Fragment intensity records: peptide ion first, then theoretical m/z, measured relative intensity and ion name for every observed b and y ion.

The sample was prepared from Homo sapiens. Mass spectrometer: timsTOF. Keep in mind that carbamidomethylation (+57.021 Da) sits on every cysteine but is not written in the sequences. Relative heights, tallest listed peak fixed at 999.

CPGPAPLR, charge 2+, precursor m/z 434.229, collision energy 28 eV
288.20  999 <y2>
315.11  826 <b3>
385.26  764 <y3>
456.29  816 <y4>
553.35  724 <y5>
610.37  744 <y6>
707.42  398 <y7>

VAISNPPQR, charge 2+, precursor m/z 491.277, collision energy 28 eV
284.20  173 <b3>
303.18  101 <y2>
371.23  97 <b4>
400.23  157 <y3>
485.27  70 <b5>
497.28  911 <y4>
582.32  97 <b6>
611.33  236 <y5>
698.36  999 <y6>
811.44  243 <y7>
882.48  189 <y8>

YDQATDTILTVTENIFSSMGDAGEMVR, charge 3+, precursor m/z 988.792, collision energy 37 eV
534.27  274 <y4>
591.29  999 <y5>
662.33  697 <y6>
834.38  228 <y8>
965.42  382 <y9>
972.45  308 <y18++>
1052.45  211 <y10>
1139.48  268 <y11>
1286.55  445 <y12>

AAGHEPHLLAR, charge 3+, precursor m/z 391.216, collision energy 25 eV
353.72  853 <y6++>
359.24  679 <y3>
466.20  599 <b5>
472.32  999 <y4>
515.28  626 <y9++>
609.38  759 <y5>
706.44  932 <y6>
835.48  773 <y7>

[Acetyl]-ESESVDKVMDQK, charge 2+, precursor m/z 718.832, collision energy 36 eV
275.17  277 <y2>
390.20  900 <y3>
475.17  198 <b4>
521.24  361 <y4>
620.31  514 <y5>
748.40  999 <y6>
863.43  341 <y7>
916.43  331 <b8>
962.50  559 <y8>
1047.47  257 <b9>
1049.53  371 <y9>
1162.49  311 <b10>

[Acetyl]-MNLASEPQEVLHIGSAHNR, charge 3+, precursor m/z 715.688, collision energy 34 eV
288.10  913 <b2>
289.16  999 <y2>
401.19  446 <b3>
426.22  215 <y3>
446.23  881 <y8++>
472.22  301 <b4>
497.26  333 <y4>
502.77  623 <y9++>
559.25  290 <b5>
584.29  269 <y5>
616.83  763 <y11++>
641.31  919 <y6>
680.86  623 <y12++>
696.33  623 <b12++>
729.38  398 <y13++>
754.40  392 <y7>
793.91  746 <y14++>
837.42  650 <y15++>
872.94  671 <y16++>
891.45  311 <y8>
929.48  263 <y17++>
986.50  553 <y18++>
1004.54  210 <y9>
1103.61  618 <y10>
1457.76  344 <y13>